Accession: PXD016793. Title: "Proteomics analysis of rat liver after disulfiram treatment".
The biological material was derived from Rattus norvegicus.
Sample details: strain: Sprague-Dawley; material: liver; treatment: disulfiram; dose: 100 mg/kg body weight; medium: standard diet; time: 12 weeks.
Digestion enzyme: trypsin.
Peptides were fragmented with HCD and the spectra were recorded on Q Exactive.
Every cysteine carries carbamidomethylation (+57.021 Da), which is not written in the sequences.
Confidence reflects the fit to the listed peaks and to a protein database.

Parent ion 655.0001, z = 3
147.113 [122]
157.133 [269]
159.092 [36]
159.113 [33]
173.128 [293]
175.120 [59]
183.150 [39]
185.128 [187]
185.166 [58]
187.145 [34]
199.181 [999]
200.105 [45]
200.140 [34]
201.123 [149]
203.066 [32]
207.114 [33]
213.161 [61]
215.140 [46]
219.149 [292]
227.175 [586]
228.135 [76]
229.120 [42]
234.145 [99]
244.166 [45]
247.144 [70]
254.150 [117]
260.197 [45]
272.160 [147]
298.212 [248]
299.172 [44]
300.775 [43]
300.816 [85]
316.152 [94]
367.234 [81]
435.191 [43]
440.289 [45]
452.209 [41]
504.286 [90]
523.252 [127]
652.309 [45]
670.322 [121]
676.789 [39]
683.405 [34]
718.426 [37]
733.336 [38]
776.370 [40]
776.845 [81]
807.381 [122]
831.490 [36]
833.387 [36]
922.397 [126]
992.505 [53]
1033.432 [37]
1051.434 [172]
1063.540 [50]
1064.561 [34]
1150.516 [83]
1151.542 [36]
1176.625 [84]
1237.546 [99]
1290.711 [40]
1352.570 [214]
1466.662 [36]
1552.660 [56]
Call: LIALSIDSVEDHFAW(+31.99)SK
Match probability: 0.90
Alternative assignments: none found
PTMs: dioxidation on W15 | Explained intensity: 72% | Cleavages seen: 15 of 16 | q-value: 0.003 | From protein: Peroxiredoxin-6 (Prdx6, O35244) | Protein positions: 68-84 | Taxon: Rattus norvegicus
Annotation: 147.113 -> y1, 157.133 -> IA-CO internal, 159.092 -> immonium W, 173.128 -> LS-CO internal, 185.128 -> IA internal, 199.181 -> a2, 201.123 -> LS internal, 203.066 -> DS internal, 227.175 -> b2, 229.120 -> ID internal, 234.145 -> y2, 254.150 -> ALS-H2O internal, 272.160 -> ALS internal, 298.212 -> b3, 316.152 -> SID internal, 435.191 -> y3-NH3, 452.209 -> y3, 523.252 -> y4, 652.309 -> y5-H2O, 670.322 -> y5, 676.789 -> y11²⁺, 733.336 -> y12²⁺, 776.845 -> y13²⁺, 807.381 -> y6, 833.387 -> y14²⁺, 922.397 -> y7, 1033.432 -> y8-H2O, 1051.434 -> y8, 1150.516 -> y9, 1237.546 -> y10, 1352.570 -> y11